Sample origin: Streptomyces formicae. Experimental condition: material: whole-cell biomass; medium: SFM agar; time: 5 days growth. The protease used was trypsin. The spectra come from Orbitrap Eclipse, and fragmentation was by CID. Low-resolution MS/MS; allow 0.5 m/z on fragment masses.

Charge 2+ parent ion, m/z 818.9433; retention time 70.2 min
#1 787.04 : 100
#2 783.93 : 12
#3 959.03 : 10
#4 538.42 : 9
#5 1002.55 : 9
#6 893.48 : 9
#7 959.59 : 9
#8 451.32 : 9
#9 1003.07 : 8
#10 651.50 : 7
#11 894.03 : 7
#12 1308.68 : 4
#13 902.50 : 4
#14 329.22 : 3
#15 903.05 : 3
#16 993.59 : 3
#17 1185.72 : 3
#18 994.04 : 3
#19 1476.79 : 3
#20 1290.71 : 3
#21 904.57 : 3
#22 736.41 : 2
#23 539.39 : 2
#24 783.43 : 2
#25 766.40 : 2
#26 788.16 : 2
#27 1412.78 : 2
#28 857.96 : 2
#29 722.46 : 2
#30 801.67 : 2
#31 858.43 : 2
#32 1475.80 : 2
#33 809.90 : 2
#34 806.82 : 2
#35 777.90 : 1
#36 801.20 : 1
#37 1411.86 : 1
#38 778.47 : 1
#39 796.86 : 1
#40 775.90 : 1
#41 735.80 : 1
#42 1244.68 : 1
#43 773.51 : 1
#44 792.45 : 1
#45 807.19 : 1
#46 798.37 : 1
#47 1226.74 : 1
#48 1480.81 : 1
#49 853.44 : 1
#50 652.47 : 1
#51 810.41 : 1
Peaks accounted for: y3 = 329.22, y10 = 1185.72, b8 = 1308.68, b8-H2O = 1290.71
Likeliest peptide: [+304.2071]-M[+15.9949]WQSQLTIPGR
ID confidence: very likely
Mass error: -0.4 ppm
Matched intensity: 5%
Order not shown by the fragments: W2-I8, P9-R11